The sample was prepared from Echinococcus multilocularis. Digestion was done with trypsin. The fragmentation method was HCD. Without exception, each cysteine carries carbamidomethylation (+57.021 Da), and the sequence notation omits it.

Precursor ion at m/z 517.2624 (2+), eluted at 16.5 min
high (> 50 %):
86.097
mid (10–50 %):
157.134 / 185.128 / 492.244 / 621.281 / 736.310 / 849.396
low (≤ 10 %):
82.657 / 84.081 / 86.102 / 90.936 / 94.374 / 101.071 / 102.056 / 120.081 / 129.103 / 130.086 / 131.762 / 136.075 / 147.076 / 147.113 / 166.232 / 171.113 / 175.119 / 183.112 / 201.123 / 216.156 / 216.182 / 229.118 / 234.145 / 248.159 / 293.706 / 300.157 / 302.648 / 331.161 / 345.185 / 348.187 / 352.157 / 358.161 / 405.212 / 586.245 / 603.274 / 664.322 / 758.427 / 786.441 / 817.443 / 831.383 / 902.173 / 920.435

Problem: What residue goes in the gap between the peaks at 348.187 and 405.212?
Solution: The residue matching the gap of 57.025 is glycine (G), residue mass 57.021.

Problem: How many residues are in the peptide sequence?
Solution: Residue count: 10.

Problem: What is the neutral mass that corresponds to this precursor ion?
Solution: Mass (neutral) 1032.510 Da, computed as (m/z − 1.00728) × 2.

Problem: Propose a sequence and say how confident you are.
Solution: IAIDESGNSK - near certain, 99%

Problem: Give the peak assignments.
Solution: immonium L/I = 86.097; a2 = 157.134; b2 = 185.128; y7 = 736.310; y8 = 849.396; y5 = 492.244; y6 = 621.281; y9 = 920.435; y1-H2O = 129.103; y4 = 405.212; immonium K-NH3 = 84.081; int ID = 229.118; y1 = 147.113; y6-H2O = 603.274; y2 = 234.145; y1-NH3 = 130.086; y3 = 348.187; int ID-CO = 201.123; int AID = 300.157; y3-NH3 = 331.161; y8-H2O = 831.383; int IDE = 358.161; immonium E = 102.056

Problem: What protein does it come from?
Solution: Polyadenylate-binding protein (EmuJ_000689000, A0A068YAR2), residues 133 to 142.

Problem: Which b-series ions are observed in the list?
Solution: b2.

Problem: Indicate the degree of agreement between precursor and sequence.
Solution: The error is +1.4 ppm, given a calculated m/z of 517.2617.